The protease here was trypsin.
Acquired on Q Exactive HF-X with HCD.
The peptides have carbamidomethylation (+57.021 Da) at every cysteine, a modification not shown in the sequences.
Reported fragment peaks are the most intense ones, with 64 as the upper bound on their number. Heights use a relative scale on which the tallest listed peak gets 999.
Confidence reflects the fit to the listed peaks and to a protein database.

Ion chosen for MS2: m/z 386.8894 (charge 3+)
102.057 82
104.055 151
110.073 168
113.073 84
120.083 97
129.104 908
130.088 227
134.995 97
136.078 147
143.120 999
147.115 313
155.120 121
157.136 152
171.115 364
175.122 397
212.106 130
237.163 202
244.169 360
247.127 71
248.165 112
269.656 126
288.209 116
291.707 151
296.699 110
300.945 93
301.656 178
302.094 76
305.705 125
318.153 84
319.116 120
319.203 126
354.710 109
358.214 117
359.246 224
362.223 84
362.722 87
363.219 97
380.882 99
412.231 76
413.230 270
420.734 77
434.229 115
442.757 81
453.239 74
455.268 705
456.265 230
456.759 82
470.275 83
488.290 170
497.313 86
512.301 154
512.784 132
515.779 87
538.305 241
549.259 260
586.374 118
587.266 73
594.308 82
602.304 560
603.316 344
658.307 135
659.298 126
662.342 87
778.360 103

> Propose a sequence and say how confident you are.
VALEIQADATK
Assignment confidence: 99%
Next best: none

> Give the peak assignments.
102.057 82 immonium E
104.055 151 ?
110.073 168 ?
113.073 84 ?
120.083 97 ?
129.104 908 y1-H2O
130.088 227 y1-NH3
134.995 97 ?
136.078 147 ?
143.120 999 a2
147.115 313 y1
155.120 121 ?
157.136 152 ?
171.115 364 b2
175.122 397 ?
212.106 130 ?
237.163 202 ?
244.169 360 ?
247.127 71 ?
248.165 112 y2
269.656 126 ?
288.209 116 ?
291.707 151 ?
296.699 110 ?
300.945 93 ?
301.656 178 ?
302.094 76 ?
305.705 125 ?
318.153 84 ?
319.116 120 ?
319.203 126 y3
354.710 109 ?
358.214 117 ?
359.246 224 ?
362.223 84 ?
362.722 87 ?
363.219 97 ?
380.882 99 prec-H2O^3+
412.231 76 ?
413.230 270 ?
420.734 77 ?
434.229 115 y4
442.757 81 ?
453.239 74 ?
455.268 705 ?
456.265 230 ?
456.759 82 ?
470.275 83 ?
488.290 170 ?
497.313 86 ?
512.301 154 ?
512.784 132 ?
515.779 87 ?
538.305 241 ?
549.259 260 ?
586.374 118 ?
587.266 73 ?
594.308 82 ?
602.304 560 ?
603.316 344 ?
658.307 135 ?
659.298 126 ?
662.342 87 ?
778.360 103 ?

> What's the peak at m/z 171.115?
The ion b2 accounts for m/z 171.115: the first 2 residues (VA), charge 1+.

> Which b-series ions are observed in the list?
b2.

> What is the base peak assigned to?
m/z 143.120 = a2; the first 2 residues (VA), charge 1+, minus CO.

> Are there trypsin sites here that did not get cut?
No.